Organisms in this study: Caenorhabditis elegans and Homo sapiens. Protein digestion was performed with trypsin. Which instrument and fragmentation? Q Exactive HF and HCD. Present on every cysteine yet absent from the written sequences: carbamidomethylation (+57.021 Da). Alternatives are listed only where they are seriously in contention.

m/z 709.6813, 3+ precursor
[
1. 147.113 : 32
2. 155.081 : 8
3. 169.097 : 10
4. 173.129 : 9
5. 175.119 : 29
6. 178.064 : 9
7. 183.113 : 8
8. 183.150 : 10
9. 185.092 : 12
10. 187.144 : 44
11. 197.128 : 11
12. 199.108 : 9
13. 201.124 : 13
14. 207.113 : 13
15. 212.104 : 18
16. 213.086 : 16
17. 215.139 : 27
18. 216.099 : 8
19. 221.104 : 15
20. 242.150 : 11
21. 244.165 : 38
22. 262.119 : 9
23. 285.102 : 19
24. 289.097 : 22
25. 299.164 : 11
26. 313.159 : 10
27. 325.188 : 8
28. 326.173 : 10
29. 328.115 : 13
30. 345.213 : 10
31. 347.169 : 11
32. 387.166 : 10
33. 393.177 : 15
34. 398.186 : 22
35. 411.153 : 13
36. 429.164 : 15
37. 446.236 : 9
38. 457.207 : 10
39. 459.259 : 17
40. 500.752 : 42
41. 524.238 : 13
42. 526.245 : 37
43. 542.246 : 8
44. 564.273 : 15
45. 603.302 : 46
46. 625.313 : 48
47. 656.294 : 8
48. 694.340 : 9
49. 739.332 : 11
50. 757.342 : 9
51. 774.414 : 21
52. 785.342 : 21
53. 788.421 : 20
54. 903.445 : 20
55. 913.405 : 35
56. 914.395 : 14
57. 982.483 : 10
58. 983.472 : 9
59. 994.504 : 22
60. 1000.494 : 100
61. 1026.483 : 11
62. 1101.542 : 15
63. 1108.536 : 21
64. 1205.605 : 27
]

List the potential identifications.
M(ox)HIQVCQLTPDDTINTPK
Probability: 0.99

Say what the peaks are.
mz,ion
147.11,y1
185.09,int. PD-CO
187.14,int. LT-CO
197.13,int. LT-H2O
199.11,int. TP
213.09,int. PD
215.14,int. LT
216.10,int. NT
221.10,b2-CH4SO
242.15,int. IQ
244.17,y2
285.10,b2
289.10,int. CQ
313.16,b5²⁺
328.12,int. PDD
345.21,y3
393.18,b6²⁺
398.19,b3
429.16,int. TPDD
457.21,b7²⁺
459.26,y4
500.75,y9²⁺
526.25,b4
542.25,int. PDDTI
564.27,b9²⁺
625.31,b5
656.29,int. PDDTIN
785.34,b6
788.42,y7
903.45,y8
913.41,b7
982.48,y9-H2O
983.47,y9-NH3
1000.49,y9
1026.48,b8
1101.54,y10